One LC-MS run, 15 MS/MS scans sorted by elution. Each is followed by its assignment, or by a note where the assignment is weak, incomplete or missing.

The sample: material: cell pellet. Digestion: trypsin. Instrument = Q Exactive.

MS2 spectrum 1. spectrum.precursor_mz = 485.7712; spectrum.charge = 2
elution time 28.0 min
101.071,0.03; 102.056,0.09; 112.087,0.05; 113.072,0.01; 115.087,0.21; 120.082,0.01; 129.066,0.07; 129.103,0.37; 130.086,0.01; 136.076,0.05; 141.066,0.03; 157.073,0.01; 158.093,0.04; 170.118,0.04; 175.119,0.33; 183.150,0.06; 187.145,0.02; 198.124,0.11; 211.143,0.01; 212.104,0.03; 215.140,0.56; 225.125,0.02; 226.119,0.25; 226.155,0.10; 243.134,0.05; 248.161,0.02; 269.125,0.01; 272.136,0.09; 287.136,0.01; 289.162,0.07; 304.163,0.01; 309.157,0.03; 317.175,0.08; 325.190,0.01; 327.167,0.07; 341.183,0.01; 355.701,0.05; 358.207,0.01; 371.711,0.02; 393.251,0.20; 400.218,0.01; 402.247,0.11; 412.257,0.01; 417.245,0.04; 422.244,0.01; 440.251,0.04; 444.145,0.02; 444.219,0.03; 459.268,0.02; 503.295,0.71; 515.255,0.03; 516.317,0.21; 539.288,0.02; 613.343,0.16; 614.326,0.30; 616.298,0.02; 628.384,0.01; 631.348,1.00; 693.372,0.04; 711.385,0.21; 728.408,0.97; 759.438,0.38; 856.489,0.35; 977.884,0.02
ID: ELPQTINR (firm)
Molecular formula: C41H71N13O14 | Error: +3.6 ppm | Neutral mass: 969.528 Da
Identified fragments: 101.071 is imm. Q; 102.056 is a1; 112.087 is imm. R-NH3; 158.093 is y1-NH3; 175.119 is y1; 198.124 is PQ-CO internal; 215.140 is a2; 225.125 is b2-H2O; 226.119 is PQ internal; 243.134 is b2; 272.136 is y2-NH3; 289.162 is y2; 309.157 is PQT-H2O internal; 327.167 is PQT internal; 355.701 is y6-H2O 2+; 402.247 is y3; 440.251 is LPQT internal; 503.295 is y4; 613.343 is y5-H2O; 614.326 is y5-NH3; 631.348 is y5; 711.385 is y6-NH3; 728.408 is y6
Probable second peptide in the scan: LPKDVLER (2+), giving 211.143 is b2; 304.163 is y2; 417.245 is y3; 516.317 is y4; 759.438 is y6; 856.489 is y7

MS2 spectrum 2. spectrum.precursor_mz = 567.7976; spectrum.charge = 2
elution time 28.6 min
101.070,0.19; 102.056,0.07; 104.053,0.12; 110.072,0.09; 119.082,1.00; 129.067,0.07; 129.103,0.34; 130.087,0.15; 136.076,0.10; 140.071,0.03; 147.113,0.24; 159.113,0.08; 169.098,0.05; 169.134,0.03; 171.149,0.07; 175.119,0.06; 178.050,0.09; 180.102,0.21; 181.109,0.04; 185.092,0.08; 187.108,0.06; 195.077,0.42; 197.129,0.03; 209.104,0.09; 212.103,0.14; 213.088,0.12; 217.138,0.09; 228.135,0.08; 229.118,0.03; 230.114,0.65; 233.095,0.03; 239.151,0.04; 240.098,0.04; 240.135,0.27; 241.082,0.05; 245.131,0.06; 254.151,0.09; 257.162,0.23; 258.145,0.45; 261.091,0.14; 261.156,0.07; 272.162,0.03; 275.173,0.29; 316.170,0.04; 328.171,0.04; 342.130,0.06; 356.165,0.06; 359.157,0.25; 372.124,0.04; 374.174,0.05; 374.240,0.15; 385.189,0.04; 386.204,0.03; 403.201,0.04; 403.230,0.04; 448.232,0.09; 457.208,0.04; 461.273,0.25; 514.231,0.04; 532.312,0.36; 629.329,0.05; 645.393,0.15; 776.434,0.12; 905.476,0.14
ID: TQEMIASVQK (firm)
Molecular formula: C47H83N13O17S | Error: +4.9 ppm | Neutral mass: 1133.581 Da
Identified fragments: 101.070 is imm. Q; 102.056 is imm. E; 104.053 is imm. M; 129.103 is y1-H2O; 130.087 is y1-NH3; 147.113 is y1; 159.113 is SV-CO internal; 169.098 is SV-H2O internal; 187.108 is SV internal; 212.103 is b2-H2O; 213.088 is b2-NH3; 217.138 is MI-CO internal; 228.135 is VQ internal; 230.114 is b2; 233.095 is EM-CO internal; 245.131 is MI internal; 254.151 is IAS-H2O internal; 257.162 is y2-H2O; 258.145 is y2-NH3; 261.091 is EM internal; 272.162 is IAS internal; 275.173 is y2; 316.170 is MIA internal; 342.130 is b3-NH3; 356.165 is EMI-H2O internal; 359.157 is b3; 374.174 is EMI internal; 374.240 is y3; 386.204 is ASVQ internal; 403.201 is MIAS internal; 461.273 is y4; 532.312 is y5; 645.393 is y6; 776.434 is y7; 905.476 is y8

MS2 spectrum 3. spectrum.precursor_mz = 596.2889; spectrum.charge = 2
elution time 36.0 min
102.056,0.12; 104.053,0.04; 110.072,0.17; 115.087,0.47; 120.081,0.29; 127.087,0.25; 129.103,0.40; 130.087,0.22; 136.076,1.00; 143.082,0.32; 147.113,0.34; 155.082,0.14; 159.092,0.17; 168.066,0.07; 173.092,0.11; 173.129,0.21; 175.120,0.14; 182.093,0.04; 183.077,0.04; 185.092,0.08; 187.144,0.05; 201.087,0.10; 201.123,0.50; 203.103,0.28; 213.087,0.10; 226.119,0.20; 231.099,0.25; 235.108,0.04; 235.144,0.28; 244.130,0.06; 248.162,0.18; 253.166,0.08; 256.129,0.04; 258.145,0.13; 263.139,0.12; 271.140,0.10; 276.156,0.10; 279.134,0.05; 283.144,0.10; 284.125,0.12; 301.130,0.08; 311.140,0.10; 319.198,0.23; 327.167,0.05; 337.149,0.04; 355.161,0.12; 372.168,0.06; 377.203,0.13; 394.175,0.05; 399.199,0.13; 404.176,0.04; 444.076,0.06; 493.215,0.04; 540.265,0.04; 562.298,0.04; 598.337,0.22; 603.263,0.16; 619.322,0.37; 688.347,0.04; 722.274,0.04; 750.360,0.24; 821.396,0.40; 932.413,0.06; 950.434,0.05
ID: AAQAYFYTEK (firm)
Molecular formula: C56H78N12O17 | Error: +2.1 ppm | Neutral mass: 1190.563 Da
Identified fragments: 102.056 is imm. E; 115.087 is a2; 120.081 is imm. F; 129.103 is y1-H2O; 130.087 is y1-NH3; 136.076 is imm. Y; 143.082 is b2; 147.113 is y1; 258.145 is y2-H2O; 271.140 is b3; 276.156 is y2; 377.203 is y3; 540.265 is y4

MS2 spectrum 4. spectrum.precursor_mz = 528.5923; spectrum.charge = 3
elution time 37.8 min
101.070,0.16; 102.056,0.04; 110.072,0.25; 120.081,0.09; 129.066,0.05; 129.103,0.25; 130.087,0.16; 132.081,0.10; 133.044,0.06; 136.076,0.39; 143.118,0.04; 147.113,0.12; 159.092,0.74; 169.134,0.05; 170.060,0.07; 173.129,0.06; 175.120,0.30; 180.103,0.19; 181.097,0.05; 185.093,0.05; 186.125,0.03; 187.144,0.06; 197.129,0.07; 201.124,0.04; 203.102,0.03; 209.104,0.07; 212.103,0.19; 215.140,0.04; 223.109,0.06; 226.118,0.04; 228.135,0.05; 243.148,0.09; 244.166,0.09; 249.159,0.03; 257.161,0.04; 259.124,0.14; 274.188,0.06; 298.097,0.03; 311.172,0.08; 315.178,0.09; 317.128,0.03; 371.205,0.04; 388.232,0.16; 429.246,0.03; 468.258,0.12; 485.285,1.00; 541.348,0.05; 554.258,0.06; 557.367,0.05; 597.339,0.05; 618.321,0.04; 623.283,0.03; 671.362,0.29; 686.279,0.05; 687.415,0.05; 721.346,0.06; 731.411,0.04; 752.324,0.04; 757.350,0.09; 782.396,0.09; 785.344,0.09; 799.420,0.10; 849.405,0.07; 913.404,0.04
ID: LM(ox)AHC(cam)GVQWPNVR (firm)
Molecular formula: C68H106N22O18S2 | Error: +3.4 ppm | Neutral mass: 1582.755 Da
Identified fragments: 101.070 is imm. Q; 110.072 is imm. H; 133.044 is imm. C(cam); 159.092 is imm. W; 175.120 is y1; 197.129 is b2-CH4SO; 209.104 is AH internal; 212.103 is PN internal; 228.135 is VQ internal; 243.148 is y4 2+; 257.161 is y2-NH3; 274.188 is y2; 298.097 is HC(cam) internal; 311.172 is PNV internal; 317.128 is C(cam)GV internal; 371.205 is y3-NH3; 388.232 is y3; 468.258 is y4-NH3; 485.285 is y4; 671.362 is y5; 686.279 is b6; 721.346 is b7-CH4SO; 757.350 is a7; 782.396 is y6-NH3; 785.344 is b7; 799.420 is y6; 849.405 is b8-CH4SO; 913.404 is b8

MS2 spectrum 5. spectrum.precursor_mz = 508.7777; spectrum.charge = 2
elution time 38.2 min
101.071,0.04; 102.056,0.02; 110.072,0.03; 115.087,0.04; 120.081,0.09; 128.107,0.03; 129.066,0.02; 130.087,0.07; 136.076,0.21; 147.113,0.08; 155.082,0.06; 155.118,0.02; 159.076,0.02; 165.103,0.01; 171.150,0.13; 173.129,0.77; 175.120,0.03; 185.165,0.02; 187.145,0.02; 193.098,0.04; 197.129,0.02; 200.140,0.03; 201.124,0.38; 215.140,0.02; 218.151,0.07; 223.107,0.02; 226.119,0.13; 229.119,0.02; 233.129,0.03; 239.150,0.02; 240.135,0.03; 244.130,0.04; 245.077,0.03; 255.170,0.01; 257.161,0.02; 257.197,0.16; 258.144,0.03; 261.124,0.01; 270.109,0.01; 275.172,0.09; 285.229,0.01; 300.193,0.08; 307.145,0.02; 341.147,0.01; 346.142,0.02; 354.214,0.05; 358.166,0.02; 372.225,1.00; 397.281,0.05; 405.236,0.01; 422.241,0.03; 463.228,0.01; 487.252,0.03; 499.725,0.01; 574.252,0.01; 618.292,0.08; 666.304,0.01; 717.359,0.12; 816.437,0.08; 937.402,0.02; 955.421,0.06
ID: SLVVMDPGAK (firm)
Molecular formula: C44H77N11O14S | Error: +3.6 ppm | Neutral mass: 1015.541 Da
Identified fragments: 101.071 is GA-CO internal; 129.066 is GA internal; 130.087 is y1-NH3; 147.113 is y1; 155.082 is PG internal; 173.129 is a2; 200.140 is y2-H2O; 201.124 is b2; 218.151 is y2; 226.119 is PGA internal; 244.130 is y5 2+; 257.161 is y3-H2O; 258.144 is y3-NH3; 270.109 is DPG internal; 275.172 is y3; 300.193 is b3; 341.147 is DPGA internal; 346.142 is VMD internal; 354.214 is y4-H2O; 372.225 is y4; 487.252 is y5; 618.292 is y6; 717.359 is y7; 816.437 is y8

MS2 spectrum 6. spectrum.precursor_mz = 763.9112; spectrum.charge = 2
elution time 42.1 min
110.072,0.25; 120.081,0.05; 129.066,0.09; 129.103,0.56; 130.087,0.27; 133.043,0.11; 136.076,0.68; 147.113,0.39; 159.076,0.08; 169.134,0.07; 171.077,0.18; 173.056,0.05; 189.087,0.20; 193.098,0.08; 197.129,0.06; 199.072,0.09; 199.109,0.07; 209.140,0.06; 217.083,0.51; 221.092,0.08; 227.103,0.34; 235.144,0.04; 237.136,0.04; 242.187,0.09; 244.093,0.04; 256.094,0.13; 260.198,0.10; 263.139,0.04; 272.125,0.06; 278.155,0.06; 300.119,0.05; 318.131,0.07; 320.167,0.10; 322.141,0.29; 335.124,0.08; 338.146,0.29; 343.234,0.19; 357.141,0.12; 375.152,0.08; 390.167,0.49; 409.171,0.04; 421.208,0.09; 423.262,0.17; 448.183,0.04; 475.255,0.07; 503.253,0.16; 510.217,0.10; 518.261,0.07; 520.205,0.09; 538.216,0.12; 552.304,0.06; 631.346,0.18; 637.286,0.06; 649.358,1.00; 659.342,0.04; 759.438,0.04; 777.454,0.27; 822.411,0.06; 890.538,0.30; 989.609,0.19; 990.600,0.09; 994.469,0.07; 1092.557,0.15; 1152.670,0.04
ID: TDTGYVIKPEYLK (firm)
Molecular formula: C71H111N15O22 | Error: +3.3 ppm | Neutral mass: 1525.808 Da
Identified fragments: 129.103 is y1-H2O; 130.087 is y1-NH3; 136.076 is imm. Y; 147.113 is y1; 159.076 is TG internal; 189.087 is a2; 193.098 is GY-CO internal; 199.072 is b2-H2O; 199.109 is PE-CO internal; 217.083 is b2; 221.092 is GY internal; 227.103 is PE internal; 235.144 is YV-CO internal; 242.187 is y2-H2O; 260.198 is y2; 263.139 is YV internal; 300.119 is b3-H2O; 318.131 is b3; 322.141 is TGY internal; 357.141 is b4-H2O; 375.152 is b4; 390.167 is PEY internal; 421.208 is TGYV internal; 423.262 is y3; 503.253 is PEYL internal; 518.261 is KPEY internal; 520.205 is b5-H2O; 538.216 is b5; 552.304 is y4; 631.346 is y5-H2O; 637.286 is b6; 649.358 is y5; 759.438 is y6-H2O; 777.454 is y6; 890.538 is y7; 989.609 is y8; 1152.670 is y9

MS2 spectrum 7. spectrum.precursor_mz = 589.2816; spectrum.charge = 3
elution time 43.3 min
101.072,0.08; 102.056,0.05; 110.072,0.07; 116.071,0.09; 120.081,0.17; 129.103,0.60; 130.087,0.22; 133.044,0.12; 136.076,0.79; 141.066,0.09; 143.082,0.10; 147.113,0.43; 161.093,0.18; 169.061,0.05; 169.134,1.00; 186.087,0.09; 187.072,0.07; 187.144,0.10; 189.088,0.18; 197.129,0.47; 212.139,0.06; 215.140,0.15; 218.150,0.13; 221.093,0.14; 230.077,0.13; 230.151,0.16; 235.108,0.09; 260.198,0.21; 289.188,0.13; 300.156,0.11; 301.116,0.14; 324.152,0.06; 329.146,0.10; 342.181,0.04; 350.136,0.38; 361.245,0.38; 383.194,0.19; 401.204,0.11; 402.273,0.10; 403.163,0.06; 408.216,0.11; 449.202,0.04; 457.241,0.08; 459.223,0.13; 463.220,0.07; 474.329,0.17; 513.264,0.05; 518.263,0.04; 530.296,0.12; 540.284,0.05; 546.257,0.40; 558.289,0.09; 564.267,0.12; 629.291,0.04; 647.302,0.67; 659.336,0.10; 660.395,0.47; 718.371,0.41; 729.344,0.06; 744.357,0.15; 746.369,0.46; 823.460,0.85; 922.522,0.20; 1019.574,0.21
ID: ANDFTGC(cam)QNENILAAK (good)
Molecular formula: C73H116N22O27S | Error: +7.3 ppm | Neutral mass: 1764.823 Da
Identified fragments: 101.072 is imm. Q; 102.056 is imm. E; 120.081 is imm. F; 129.103 is y1-H2O; 130.087 is y1-NH3; 133.044 is imm. C(cam); 147.113 is y1; 169.061 is b2-NH3; 186.087 is b2; 218.150 is y2; 289.188 is y3; 301.116 is b3; 402.273 is y4
Probable second peptide in the scan: TSTKNDVPVYGEITLK (3+), giving 189.088 is b2; 260.198 is y2; 361.245 is y3; 474.329 is y4; 647.302 is b6; 660.395 is y6; 746.369 is b7; 823.460 is y7; 922.522 is y8; 1019.574 is y9

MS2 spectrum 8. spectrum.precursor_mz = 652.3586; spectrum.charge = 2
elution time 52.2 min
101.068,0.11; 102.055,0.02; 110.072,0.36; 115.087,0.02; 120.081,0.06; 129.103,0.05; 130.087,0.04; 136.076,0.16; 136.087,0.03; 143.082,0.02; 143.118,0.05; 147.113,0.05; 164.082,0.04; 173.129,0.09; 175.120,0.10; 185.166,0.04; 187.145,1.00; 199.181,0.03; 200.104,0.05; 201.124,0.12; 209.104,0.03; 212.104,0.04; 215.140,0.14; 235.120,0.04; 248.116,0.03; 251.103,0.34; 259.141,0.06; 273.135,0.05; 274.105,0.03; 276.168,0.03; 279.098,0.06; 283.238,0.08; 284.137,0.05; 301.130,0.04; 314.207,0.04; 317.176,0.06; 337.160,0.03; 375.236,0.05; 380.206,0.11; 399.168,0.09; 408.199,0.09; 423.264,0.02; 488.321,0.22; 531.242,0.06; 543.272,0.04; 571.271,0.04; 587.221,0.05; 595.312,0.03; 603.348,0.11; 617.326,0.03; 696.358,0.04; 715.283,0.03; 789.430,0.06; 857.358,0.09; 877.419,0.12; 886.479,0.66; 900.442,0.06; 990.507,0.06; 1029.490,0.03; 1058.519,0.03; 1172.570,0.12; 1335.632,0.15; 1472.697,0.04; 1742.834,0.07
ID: SIILGSAEMLNR (good)
Molecular formula: C55H98N16O18S | Error: +4.7 ppm | Neutral mass: 1302.703 Da
Identified fragments: 102.055 is imm. E; 173.129 is a2; 175.120 is y1; 201.124 is b2; 314.207 is b3; 877.419 is y8; 990.507 is y9
Probable second peptide in the scan: TIAAGAHYNGDPWDIVTR (3+), giving 215.140 is b2; 276.168 is y2; 375.236 is y3; 488.321 is y4; 603.348 is y5; 789.430 is y6; 886.479 is y7; 1172.570 is y10; 1335.632 is y11; 1472.697 is y12; 1742.834 is y16

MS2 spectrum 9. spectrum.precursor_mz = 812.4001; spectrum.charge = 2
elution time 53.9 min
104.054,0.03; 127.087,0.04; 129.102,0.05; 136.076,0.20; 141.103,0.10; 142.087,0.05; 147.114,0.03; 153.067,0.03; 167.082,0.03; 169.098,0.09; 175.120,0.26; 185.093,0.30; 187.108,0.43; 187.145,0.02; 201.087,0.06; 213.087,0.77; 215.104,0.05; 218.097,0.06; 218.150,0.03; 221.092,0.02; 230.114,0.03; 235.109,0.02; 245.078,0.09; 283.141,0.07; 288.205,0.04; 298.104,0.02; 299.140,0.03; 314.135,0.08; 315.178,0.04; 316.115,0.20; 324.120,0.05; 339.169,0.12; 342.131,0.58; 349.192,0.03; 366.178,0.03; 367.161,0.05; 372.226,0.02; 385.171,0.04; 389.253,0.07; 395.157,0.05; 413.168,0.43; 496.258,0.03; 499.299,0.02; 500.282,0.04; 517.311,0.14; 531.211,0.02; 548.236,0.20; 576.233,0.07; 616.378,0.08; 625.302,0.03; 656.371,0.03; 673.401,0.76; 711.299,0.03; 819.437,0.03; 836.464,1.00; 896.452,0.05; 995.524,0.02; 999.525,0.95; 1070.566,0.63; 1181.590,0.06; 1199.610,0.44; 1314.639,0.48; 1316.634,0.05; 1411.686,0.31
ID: NMPANTVATVEFMAK (good)
Molecular formula: C70H114N18O22S2 | Error: +3.7 ppm | Neutral mass: 1622.786 Da
Identified fragments: 104.054 is imm. M; 129.102 is y1-H2O; 147.114 is y1; 218.097 is a2; 218.150 is y2; 349.192 is y3; 496.258 is y4; 625.302 is y5; 896.452 is y8; 995.524 is y9
Probable second peptide in the scan: DVPDEAYYGVQTLR (2+), giving 175.120 is y1; 215.104 is b2; 288.205 is y2; 389.253 is y3; 517.311 is y4; 616.378 is y5; 673.401 is y6; 836.464 is y7; 999.525 is y8; 1070.566 is y9; 1199.610 is y10; 1314.639 is y11; 1411.686 is y12

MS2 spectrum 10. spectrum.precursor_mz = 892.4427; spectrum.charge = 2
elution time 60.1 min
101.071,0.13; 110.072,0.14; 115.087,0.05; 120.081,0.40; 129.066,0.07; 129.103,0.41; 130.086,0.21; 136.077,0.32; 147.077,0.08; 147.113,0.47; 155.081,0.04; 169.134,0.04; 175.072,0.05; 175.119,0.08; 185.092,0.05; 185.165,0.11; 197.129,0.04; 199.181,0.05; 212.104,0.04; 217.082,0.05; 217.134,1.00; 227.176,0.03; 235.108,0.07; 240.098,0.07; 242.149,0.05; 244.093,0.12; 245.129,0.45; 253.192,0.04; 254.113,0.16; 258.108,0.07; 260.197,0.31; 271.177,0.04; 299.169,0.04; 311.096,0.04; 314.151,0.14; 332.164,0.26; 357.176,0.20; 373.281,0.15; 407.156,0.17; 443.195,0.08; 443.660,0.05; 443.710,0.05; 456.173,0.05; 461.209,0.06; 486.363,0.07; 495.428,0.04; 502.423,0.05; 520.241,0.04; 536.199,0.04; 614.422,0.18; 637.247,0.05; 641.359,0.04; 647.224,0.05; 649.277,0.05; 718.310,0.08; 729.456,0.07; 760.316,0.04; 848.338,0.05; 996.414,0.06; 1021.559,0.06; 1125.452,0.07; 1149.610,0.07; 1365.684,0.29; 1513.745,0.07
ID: SSPFSEQEYDQLILK (firm)
Molecular formula: C80H122N18O28 | Error: +1.8 ppm | Neutral mass: 1782.871 Da
Identified fragments: 101.071 is imm. Q; 120.081 is imm. F; 129.103 is y1-H2O; 130.086 is y1-NH3; 136.077 is imm. Y; 147.077 is a2; 147.113 is y1; 175.072 is b2; 254.113 is b3-H2O; 260.197 is y2; 357.176 is DQL internal; 373.281 is y3; 407.156 is YDQ internal; 486.363 is y4; 520.241 is YDQL internal; 536.199 is QEYD internal; 614.422 is y5; 718.310 is PFSEQE internal; 729.456 is y6; 1021.559 is y8; 1149.610 is y9; 1365.684 is y11

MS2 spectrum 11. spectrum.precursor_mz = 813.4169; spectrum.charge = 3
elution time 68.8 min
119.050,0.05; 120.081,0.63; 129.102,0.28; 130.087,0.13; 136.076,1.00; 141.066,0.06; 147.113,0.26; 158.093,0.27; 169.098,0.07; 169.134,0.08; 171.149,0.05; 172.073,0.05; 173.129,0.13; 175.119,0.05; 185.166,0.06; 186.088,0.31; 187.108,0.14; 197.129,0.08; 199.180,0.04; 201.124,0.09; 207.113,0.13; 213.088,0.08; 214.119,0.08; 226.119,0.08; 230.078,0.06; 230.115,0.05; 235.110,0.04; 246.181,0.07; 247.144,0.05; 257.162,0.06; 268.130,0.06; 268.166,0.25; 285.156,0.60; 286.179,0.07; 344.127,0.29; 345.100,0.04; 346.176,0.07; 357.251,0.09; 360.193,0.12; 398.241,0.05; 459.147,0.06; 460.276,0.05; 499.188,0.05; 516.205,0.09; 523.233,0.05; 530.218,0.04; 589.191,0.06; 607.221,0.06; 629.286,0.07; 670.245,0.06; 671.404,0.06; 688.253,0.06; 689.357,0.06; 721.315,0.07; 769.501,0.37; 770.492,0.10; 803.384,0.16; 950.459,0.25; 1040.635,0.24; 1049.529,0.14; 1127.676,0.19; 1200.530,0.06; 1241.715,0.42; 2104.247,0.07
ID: NAVITQNGDIYSIVFNNDDVVK (firm)
Molecular formula: C107H168N28O37 | Error: +6.7 ppm | Neutral mass: 2437.229 Da
Identified fragments: 120.081 is imm. F; 129.102 is y1-H2O; 130.087 is y1-NH3; 136.076 is imm. Y; 147.113 is y1; 158.093 is a2; 172.073 is NG internal; 173.129 is y3 2+; 186.088 is b2; 201.124 is SI internal; 230.078 is ND internal; 230.115 is TQ internal; 246.181 is y2; 247.144 is VF internal; 257.162 is a3; 268.130 is b3-NH3; 285.156 is b3; 398.241 is b4; 459.147 is NNDD internal; 460.276 is y4; 689.357 is y6; 803.384 is y7; 950.459 is y8; 1049.529 is y9

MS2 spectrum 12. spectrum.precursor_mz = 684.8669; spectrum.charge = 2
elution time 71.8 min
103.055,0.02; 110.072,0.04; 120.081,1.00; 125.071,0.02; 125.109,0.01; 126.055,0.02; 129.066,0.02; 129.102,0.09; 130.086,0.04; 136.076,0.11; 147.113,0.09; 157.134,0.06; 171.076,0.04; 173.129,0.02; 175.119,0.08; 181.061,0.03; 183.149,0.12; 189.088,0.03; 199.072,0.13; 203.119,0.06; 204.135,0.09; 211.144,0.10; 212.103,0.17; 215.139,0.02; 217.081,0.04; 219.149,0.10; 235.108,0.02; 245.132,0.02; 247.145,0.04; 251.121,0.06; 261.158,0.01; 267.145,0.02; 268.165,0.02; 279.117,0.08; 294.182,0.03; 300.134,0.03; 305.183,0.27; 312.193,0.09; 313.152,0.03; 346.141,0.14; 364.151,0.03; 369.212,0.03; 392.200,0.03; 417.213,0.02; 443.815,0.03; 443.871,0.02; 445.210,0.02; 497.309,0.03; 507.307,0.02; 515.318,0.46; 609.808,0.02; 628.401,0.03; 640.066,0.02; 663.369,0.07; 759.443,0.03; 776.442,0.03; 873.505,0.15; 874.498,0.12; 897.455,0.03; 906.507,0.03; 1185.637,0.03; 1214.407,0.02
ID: ESFVFMLPITGK (firm)
Molecular formula: C65H101N13O17S | Error: +2.4 ppm | Neutral mass: 1367.719 Da
Identified fragments: 120.081 is imm. F; 129.102 is y1-H2O; 130.086 is y1-NH3; 147.113 is y1; 183.149 is LP-CO internal; 189.088 is a2; 199.072 is b2-H2O; 204.135 is y2; 211.144 is LP internal; 215.139 is IT internal; 217.081 is b2; 219.149 is FV-CO internal; 235.108 is SF internal; 245.132 is ML internal; 247.145 is FV internal; 251.121 is FM-CO internal; 279.117 is FM internal; 294.182 is PIT-H2O internal; 305.183 is y3; 312.193 is PIT internal; 346.141 is b3-H2O; 364.151 is b3; 369.212 is PITG internal; 392.200 is FML internal; 445.210 is b4-H2O; 497.309 is y5-H2O; 515.318 is y5; 628.401 is y6; 759.443 is y7; 906.507 is y8

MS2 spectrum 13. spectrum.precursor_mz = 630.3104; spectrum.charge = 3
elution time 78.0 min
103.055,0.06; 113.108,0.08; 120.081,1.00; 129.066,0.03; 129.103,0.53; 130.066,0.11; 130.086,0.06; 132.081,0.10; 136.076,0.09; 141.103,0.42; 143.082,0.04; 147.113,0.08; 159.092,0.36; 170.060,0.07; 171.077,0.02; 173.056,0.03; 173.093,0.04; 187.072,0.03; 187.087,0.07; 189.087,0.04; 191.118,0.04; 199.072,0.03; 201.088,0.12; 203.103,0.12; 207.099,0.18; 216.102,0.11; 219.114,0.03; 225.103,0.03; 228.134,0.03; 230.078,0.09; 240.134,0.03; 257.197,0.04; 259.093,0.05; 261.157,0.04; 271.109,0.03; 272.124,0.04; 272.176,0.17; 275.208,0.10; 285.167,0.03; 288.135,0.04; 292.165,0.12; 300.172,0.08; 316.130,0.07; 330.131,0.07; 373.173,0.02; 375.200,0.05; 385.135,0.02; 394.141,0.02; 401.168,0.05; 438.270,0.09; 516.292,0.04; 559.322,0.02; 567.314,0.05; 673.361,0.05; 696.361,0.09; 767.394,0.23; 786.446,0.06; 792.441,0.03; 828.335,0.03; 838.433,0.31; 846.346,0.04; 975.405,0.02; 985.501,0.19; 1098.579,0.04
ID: DGGMAEASVDAVINALNNK (good)
Molecular formula: C77H129N23O30S | Error: +5.1 ppm | Neutral mass: 1887.909 Da
Identified fragments: 129.103 is y1-H2O; 130.086 is y1-NH3; 147.113 is y1; 173.056 is b2; 230.078 is b3; 261.157 is y2; 375.200 is y3; 559.322 is y5; 673.361 is y6; 786.446 is y7
Probable second peptide in the scan: IWESEGAEKDFMLFAAEEYKK (4+), giving 275.208 is y2; 300.172 is b2; 438.270 is y3; 567.314 is y4; 696.361 is y5; 767.394 is y6; 838.433 is y7; 985.501 is y8; 1098.579 is y9

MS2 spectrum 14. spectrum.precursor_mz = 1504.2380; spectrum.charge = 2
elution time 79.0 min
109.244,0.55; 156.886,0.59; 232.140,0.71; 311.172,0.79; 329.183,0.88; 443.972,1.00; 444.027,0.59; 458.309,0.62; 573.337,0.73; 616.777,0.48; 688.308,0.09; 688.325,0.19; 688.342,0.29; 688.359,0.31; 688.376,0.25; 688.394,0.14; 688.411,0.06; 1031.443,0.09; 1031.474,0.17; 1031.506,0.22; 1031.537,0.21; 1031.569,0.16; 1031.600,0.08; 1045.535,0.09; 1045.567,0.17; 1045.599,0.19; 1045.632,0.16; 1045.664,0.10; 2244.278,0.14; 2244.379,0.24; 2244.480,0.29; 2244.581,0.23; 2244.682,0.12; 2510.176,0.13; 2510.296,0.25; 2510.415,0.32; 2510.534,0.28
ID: INTVTGTLSDLTGYSNLQYYDDDLLGR (tentative)
Neutral mass: 3006.461 Da
Identified fragments: 232.140 is y2; 311.172 is b3-H2O; 329.183 is b3; 458.309 is y4; 573.337 is y5; 688.359 is y6

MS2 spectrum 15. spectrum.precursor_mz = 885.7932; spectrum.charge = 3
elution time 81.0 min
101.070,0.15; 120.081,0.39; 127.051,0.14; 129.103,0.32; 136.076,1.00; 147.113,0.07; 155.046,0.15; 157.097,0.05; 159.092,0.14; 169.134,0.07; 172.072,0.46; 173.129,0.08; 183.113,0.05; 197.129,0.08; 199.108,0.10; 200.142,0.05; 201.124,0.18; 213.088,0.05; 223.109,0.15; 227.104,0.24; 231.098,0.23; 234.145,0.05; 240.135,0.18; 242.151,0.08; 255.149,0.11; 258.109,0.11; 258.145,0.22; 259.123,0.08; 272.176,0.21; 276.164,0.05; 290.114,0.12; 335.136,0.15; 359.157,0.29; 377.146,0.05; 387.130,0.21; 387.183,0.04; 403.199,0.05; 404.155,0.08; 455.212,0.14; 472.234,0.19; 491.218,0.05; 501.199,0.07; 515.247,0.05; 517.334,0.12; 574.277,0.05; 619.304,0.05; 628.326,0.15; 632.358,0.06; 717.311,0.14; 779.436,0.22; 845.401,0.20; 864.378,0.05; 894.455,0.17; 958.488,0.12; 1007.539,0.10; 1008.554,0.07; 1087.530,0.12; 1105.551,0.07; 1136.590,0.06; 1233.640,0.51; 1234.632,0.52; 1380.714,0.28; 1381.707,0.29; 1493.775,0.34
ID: GNYSLGVTEQIIFPEIDFDKIEK (firm)
Molecular formula: C122H187N27O39 | Error: +3.7 ppm | Neutral mass: 2654.358 Da
Identified fragments: 101.070 is imm. Q; 120.081 is imm. F; 129.103 is y1-H2O; 136.076 is imm. Y; 147.113 is y1; 155.046 is b2-NH3; 157.097 is GV internal; 172.072 is b2; 173.129 is SL-CO internal; 183.113 is SL-H2O internal; 199.108 is PE-CO internal; 201.124 is SL internal; 213.088 is TE-H2O internal; 227.104 is PE internal; 231.098 is TE internal; 242.151 is QI internal; 258.109 is EQ internal; 258.145 is y2-H2O; 335.136 is b3; 359.157 is TEQ internal; 404.155 is b4-H2O; 455.212 is PEID internal; 491.218 is IDFD internal; 517.334 is y4; 632.358 is y5; 717.311 is PEIDFD internal; 779.436 is y6; 894.455 is y7; 1007.539 is y8; 1136.590 is y9; 1233.640 is y10; 1380.714 is y11; 1381.707 is y11 isotope; 1493.775 is y12